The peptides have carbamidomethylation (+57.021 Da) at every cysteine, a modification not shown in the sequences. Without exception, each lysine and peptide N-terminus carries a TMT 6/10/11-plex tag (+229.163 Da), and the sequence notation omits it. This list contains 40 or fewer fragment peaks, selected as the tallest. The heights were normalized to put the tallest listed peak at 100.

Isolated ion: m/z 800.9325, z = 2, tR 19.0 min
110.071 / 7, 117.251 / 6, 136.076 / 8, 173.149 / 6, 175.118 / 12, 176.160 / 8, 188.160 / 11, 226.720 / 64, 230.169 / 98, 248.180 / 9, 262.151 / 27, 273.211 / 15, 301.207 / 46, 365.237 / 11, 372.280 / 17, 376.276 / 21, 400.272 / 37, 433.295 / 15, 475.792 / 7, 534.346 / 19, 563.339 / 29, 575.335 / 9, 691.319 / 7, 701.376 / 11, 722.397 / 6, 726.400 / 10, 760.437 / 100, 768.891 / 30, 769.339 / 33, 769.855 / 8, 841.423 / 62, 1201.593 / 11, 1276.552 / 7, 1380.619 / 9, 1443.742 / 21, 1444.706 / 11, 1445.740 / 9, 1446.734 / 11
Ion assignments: 376.276 -> y1; 433.295 -> y2; 534.346 -> y3; 760.437 -> y5; 1201.593 -> y8; 301.207 -> b1; 400.272 -> b2; 563.339 -> b3; 726.400 -> b4; 841.423 -> b5; 273.211 -> a1; 372.280 -> a2; 136.076 -> immonium Y; 230.169 -> whole tag
Likeliest peptide: AVYYDPETGK
Probability correct: 0.99
Precursor mass error: -2.9 ppm
Cleavages seen: 8 of 9
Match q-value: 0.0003
Neutral mass: 1599.850 Da
Order not fixed by the main ion series: P6-E7

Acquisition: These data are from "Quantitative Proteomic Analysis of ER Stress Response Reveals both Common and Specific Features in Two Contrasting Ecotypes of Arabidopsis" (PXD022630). In terms of species, the sample is from Arabidopsis thaliana. Sample details: material: whole seedlings. Enzyme: trypsin. Acquired on Q Exactive with HCD.